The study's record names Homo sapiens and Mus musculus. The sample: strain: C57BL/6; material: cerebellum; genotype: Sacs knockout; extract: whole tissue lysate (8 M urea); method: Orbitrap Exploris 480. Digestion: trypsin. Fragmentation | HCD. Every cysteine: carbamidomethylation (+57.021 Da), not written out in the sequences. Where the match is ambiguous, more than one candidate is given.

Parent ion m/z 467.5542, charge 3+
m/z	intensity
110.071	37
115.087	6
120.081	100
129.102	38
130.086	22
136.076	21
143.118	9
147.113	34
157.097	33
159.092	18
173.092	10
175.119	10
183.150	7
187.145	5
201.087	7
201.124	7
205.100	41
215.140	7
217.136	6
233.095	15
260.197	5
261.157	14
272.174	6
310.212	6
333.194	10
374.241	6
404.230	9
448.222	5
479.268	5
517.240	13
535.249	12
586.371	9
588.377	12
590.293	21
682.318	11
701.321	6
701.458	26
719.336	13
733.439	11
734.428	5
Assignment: KGDFSFEGEAWK 99%
Theoretical neutral mass: 1399.6408 Da; Mass error: -0.0 ppm; Matched intensity: 51%; Bonds covered: 7 of 11; Observed mass: 1399.641 Da; Order not fixed by the main ion series: K1-F4, G8-E9
Marked peaks:
110.071	37	?
115.087	6	?
120.081	100	imm F
129.102	38	y1-H2O
130.086	22	y1-NH3
136.076	21	?
143.118	9	?
147.113	34	y1
157.097	33	?
159.092	18	imm W
173.092	10	internal-EA-CO
175.119	10	?
183.150	7	?
187.145	5	?
201.087	7	internal-EA
201.124	7	?
205.100	41	?
215.140	7	?
217.136	6	?
233.095	15	?
260.197	5	?
261.157	14	?
272.174	6	?
310.212	6	?
333.194	10	y2
374.241	6	?
404.230	9	y3
448.222	5	b4
479.268	5	?
517.240	13	b5-H2O
535.249	12	b5
586.371	9	?
588.377	12	?
590.293	21	y5
682.318	11	b6
701.321	6	y6-H2O
701.458	26	?
719.336	13	y6
733.439	11	?
734.428	5	?